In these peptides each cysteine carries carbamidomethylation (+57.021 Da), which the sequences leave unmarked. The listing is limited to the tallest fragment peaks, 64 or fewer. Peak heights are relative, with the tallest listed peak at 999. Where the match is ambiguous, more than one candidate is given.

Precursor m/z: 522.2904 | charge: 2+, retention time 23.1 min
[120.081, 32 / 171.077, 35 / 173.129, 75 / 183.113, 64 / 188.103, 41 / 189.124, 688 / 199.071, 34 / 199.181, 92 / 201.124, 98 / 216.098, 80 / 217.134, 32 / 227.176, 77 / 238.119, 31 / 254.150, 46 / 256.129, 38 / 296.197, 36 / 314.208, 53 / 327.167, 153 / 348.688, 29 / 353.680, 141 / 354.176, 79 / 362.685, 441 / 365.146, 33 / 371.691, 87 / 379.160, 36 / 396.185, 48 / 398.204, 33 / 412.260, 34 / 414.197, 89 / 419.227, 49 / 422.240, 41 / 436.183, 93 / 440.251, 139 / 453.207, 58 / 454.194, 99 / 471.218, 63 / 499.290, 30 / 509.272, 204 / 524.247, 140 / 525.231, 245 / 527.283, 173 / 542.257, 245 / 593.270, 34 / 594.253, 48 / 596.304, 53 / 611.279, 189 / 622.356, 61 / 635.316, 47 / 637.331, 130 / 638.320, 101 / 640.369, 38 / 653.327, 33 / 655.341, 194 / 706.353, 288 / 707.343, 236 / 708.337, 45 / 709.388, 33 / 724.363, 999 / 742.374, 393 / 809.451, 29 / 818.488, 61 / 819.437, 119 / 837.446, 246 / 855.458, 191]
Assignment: QSPSAALSLLG
Match confidence: very high
Mods: none; Formula: C45H78N12O16; Matched intensity: 63%; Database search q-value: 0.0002; Protein: Flagellin B (flaB, P0C6C4); Location: 366-376; Organism: Vibrio cholerae
Marked peaks: 724.363 (b8-H2O), 189.124 (y2), 742.374 (b8), 837.446 (b9-H2O), 542.257 (b6), 525.231 (b6-NH3), 655.341 (b7), 855.458 (b9), 527.283 (int(PSAALS)), 327.167 (int(PSAA)), 524.247 (b6-H2O), 440.251 (int(PSAAL)), 637.331 (b7-H2O), 638.320 (b7-NH3), 454.194 (b5-NH3), 201.124 (int(LS)), 199.181 (int(LL-CO)), 216.098 (b2), 227.176 (int(LL)), 173.129 (int(LS-CO)), 183.113 (int(LS-H2O)), 471.218 (b5), 453.207 (b5-H2O), 314.208 (int(LSL)), 188.103 (a2), 256.129 (int(PSA)), 296.197 (int(LSL-H2O)), 199.071 (b2-NH3), 238.119 (int(PSA-H2O))

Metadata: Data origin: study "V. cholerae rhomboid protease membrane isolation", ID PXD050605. In terms of species, the sample is from Vibrio cholerae O1 biovar El Tor str. N16961. Experimental condition: strain: N16961; material: membrane fraction; fraction: gel band 10. Cleavage enzyme: trypsin. Note that the instrument was Orbitrap Fusion Lumos.